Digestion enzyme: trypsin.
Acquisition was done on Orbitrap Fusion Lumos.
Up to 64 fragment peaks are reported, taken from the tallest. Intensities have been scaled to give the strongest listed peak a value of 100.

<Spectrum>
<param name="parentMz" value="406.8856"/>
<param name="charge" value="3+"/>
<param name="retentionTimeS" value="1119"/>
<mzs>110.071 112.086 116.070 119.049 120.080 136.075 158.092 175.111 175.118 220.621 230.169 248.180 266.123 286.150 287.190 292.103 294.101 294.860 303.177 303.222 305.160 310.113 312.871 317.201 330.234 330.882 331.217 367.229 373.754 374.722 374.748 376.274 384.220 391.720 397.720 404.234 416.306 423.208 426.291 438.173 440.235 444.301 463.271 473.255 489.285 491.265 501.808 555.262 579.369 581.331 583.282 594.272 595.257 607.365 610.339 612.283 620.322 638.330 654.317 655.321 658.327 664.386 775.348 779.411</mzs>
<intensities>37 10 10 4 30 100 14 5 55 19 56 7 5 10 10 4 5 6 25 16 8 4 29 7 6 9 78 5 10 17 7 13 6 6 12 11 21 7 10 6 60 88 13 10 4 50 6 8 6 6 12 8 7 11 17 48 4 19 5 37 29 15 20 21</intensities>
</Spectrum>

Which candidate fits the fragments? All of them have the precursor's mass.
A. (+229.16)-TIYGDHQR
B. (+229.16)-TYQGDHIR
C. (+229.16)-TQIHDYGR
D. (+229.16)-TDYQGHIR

A - (+229.16)-TIYGDHQR.

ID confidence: 99%
Peak labels: 175.118 (y1 +R) | 303.177 (y2 +Q) | 440.235 (y3 +H) | 220.621 (y3^2+) | 555.262 (y4 +D) | 612.283 (y5 +G) | 775.348 (y6 +Y) | 331.217 (b1 +(+229.16)-T) | 444.301 (b2 +I) | 607.365 (b3 +Y) | 664.386 (b4 +G) | 779.411 (b5 +D) | 158.092 (y1-NH3) | 286.150 (y2-NH3) | 423.208 (y3-NH3) | 594.272 (y5-H2O) | 595.257 (y5-NH3) | 426.291 (b2-H2O) | 303.222 (a1) | 416.306 (a2) | 579.369 (a3) | 266.123 (int. HQ) | 310.113 (int. GDH) | 438.173 (int. GDHQ) | 110.071 (Imm-H) | 112.086 (Imm-R-NH3) | 136.075 (Imm-Y) | 230.169 (tag ion)